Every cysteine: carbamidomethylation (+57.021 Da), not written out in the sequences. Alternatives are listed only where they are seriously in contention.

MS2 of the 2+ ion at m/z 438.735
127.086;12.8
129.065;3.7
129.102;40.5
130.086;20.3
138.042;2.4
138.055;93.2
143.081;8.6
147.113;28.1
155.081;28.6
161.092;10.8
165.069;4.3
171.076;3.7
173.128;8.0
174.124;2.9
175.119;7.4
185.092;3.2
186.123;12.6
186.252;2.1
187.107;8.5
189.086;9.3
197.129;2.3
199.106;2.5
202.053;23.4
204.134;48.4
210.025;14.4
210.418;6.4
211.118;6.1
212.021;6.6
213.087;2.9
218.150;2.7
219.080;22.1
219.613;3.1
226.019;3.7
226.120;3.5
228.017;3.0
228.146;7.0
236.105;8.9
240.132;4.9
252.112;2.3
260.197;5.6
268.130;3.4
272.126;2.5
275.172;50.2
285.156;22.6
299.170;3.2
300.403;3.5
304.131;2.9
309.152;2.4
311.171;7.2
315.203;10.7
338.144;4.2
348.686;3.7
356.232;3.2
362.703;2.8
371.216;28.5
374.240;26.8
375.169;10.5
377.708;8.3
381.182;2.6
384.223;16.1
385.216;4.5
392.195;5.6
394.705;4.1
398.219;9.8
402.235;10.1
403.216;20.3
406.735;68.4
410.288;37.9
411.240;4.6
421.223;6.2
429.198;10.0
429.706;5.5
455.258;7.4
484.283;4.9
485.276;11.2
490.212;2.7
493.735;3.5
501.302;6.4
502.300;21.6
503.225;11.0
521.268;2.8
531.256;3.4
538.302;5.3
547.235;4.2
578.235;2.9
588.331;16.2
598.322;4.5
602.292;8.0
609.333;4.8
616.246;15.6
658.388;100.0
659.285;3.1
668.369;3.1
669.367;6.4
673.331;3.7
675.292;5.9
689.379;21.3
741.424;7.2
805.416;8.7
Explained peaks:
147.113	y1
204.134	y2
275.172	y3
374.240	y4
502.300	y5
658.388	y6
805.416	y7
403.216	y7^2+
219.080	b2
375.169	b3
503.225	b4
602.292	b5
673.331	b6
129.102	y1-H2O
130.086	y1-NH3
186.123	y2-H2O
187.107	y2-NH3
356.232	y4-H2O
485.276	y5-NH3
741.424	y7-CH4SO
371.216	y7-CH4SO^2+
394.705	y7-NH3^2+
155.081	b2-CH4SO
311.171	b3-CH4SO
538.302	b5-CH4SO
609.333	b6-CH4SO
406.735	precursor-CH4SO^2+
299.170	internal QVA
384.223	internal K(fo)QV
455.258	internal K(fo)QVA
531.256	internal M(ox)K(fo)QV
Proposed peptide: AM(ox)K(fo)QVAGK (0.90)
Calculated monoisotopic mass: 875.4535 Da
Cleavages seen: 7 of 7
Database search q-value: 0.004
Source protein: ATP synthase subunit alpha, chloroplastic (atpA, P56757)
Protein's organism: Arabidopsis thaliana
Neutral mass: 875.455 Da
Stretches of unproven order: none

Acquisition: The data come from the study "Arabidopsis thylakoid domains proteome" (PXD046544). In terms of species, the sample is from Arabidopsis thaliana. Thylakoids from rosettes solubilised with digitonin, fractions pelleted by differential centrifugation; short SDS-PAGE, in-gel trypsin digestion; C18 nanoLC 60 min gradient, Q Exactive HF data-dependent MS/MS, iRT peptides spiked. The sample: strain: Col-0; genotype: wild type; material: thylakoid stroma lamellae fraction. Enzymatic digestion was performed using trypsin. Fragmentation technique: HCD.